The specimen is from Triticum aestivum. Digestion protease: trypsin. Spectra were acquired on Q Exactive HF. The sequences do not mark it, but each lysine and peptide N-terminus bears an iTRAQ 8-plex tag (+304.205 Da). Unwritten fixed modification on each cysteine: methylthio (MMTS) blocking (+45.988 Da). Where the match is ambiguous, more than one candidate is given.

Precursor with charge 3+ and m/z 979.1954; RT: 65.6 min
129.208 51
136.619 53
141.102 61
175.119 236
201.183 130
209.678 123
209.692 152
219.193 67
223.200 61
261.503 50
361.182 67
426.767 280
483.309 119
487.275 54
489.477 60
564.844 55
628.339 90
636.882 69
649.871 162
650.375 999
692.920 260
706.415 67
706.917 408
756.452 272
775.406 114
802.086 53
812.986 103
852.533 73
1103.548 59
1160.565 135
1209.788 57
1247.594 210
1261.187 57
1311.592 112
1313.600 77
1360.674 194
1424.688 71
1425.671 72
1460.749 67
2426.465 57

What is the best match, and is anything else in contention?
KDLYGNIVLSGGSTM[Oxidation]FPGIADR, probability 0.99

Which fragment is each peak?
y(1) (175.119) | y(3) (361.182) | y(6) (628.339) | y(7) (775.406) | y(13) (1311.592) | y(14) (1424.688) | b(2) (852.533) | b(2)^2+ (426.767) | b(3)^2+ (483.309) | b(4)^2+ (564.844) | b(6)^2+ (650.375) | b(7)^2+ (706.917) | b(8)^2+ (756.452) | b(9)^2+ (812.986) | y(11)-64 (1103.548) | y(12)-64 (1160.565) | y(13)-64 (1247.594) | y(14)-64 (1360.674)

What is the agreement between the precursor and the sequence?
Calculated m/z 979.1984 implies an error of -3.1 ppm.

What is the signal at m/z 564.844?
m/z 564.844 is assigned as b(4)^2+, that is, the first 4 residues (KDLY), charge 2+.

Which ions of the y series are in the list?
y1, y3, y6, y7, y13 and y14.